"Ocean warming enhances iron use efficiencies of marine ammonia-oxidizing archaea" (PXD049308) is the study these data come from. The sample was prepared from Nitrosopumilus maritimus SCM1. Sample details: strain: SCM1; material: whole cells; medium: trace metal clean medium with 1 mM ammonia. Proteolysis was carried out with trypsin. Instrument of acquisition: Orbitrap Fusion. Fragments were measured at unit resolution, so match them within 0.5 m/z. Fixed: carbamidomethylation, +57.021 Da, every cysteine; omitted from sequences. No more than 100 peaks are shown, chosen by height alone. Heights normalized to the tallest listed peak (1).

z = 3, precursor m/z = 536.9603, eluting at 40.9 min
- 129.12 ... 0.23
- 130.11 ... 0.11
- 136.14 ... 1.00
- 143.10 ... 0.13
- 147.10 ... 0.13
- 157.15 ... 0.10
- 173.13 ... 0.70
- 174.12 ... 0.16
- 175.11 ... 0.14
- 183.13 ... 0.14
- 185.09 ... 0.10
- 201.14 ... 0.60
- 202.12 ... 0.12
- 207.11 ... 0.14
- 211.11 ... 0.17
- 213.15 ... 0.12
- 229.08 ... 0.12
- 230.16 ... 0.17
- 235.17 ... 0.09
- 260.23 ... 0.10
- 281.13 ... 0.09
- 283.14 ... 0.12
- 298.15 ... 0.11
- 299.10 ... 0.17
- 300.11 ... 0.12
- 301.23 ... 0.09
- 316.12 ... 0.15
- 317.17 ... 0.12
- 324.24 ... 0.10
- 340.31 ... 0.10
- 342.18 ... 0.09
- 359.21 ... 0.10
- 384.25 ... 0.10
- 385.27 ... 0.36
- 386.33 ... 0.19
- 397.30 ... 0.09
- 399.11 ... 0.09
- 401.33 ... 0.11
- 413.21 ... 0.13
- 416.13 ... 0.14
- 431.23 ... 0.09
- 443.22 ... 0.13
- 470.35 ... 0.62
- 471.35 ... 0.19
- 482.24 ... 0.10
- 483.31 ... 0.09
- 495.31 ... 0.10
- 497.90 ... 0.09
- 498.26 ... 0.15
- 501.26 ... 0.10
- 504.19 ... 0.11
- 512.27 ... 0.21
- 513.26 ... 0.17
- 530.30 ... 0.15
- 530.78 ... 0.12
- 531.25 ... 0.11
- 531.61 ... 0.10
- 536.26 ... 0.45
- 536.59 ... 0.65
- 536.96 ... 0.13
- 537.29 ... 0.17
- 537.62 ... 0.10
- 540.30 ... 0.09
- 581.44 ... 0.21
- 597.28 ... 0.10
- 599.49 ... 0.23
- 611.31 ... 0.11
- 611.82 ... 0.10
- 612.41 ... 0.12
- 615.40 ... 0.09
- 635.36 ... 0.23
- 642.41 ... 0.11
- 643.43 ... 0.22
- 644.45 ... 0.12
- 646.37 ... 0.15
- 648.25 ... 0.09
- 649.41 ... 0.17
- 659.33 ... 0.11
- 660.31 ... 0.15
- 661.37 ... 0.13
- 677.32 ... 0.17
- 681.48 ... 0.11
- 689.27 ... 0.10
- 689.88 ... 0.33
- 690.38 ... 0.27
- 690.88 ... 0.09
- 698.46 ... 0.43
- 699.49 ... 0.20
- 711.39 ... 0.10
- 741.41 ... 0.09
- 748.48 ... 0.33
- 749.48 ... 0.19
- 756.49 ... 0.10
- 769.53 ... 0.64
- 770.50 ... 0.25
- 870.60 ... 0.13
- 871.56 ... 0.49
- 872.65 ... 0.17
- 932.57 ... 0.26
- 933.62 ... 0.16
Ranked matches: {"TQNSVFYAVEPLIK": 0.98}
Modified residues: none | Chemical formula: C75H117N17O22 | Intensity explained: 36% | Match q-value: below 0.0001 | Organism: Nitrosopumilus maritimus | Residues the ladder does not order: T1-Q2, N3-S4, P11-L12
Labelled peaks:
| m/z | ion |
|---|---|
| 129.12 | y1-H2O |
| 136.14 | imm Y |
| 147.10 | y1 |
| 213.15 | b2-NH3 |
| 230.16 | b2 |
| 260.23 | y2 |
| 385.27 | y7(2+) |
| 413.21 | b4-H2O |
| 431.23 | b4 |
| 470.35 | y4 |
| 471.35 | y4+i |
| 512.27 | b5-H2O |
| 530.30 | b5 |
| 540.30 | y9(2+) |
| 599.49 | y5 |
| 659.33 | b6-H2O |
| 660.31 | b6-NH3 |
| 677.32 | b6 |
| 681.48 | y6-NH3 or y12-H2O(2+) |
| 690.38 | y12(2+) |
| 698.46 | y6 |
| 699.49 | y6+i |
| 769.53 | y7 |
| 770.50 | y7+i |
| 932.57 | y8 |
| 933.62 | y8+i |